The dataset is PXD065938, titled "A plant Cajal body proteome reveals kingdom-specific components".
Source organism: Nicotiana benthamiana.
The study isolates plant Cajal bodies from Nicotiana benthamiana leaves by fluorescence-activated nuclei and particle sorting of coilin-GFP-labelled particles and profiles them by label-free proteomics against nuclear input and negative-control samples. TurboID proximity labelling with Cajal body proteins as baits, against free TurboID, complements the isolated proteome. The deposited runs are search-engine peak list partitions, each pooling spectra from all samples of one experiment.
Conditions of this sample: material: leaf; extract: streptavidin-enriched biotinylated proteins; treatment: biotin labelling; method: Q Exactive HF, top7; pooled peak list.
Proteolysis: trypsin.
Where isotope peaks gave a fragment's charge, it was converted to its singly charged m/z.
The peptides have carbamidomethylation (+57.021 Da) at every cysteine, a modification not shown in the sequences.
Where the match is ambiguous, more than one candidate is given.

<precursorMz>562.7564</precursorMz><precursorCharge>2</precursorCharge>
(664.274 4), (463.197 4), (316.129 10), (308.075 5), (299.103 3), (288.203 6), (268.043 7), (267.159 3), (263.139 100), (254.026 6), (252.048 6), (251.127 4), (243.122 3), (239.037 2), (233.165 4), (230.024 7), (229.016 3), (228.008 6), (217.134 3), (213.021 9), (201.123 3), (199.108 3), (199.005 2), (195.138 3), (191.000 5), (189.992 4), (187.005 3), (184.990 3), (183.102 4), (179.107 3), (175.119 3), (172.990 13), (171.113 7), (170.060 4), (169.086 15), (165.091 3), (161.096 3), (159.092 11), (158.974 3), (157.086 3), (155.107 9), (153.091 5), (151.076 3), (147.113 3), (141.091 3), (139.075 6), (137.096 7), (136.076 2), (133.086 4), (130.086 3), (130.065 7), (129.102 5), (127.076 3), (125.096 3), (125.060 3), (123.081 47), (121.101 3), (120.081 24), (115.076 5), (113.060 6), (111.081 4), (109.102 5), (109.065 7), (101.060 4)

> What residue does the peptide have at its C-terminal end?
Phenylalanine, symbol F.

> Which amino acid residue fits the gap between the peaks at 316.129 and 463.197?
The step is 147.068; phenylalanine (F) has residue mass 147.068 and matches it.

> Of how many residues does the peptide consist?
The peptide has 9 residues.

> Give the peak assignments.
y(2)+ +PF at 263.139, b(2)+ +WE at 316.129, b(3)+ +F at 463.197, b(5)+ +SN at 664.274, immonium F at 120.081, immonium W at 159.092

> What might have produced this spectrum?
WEFSNPTPF - 95%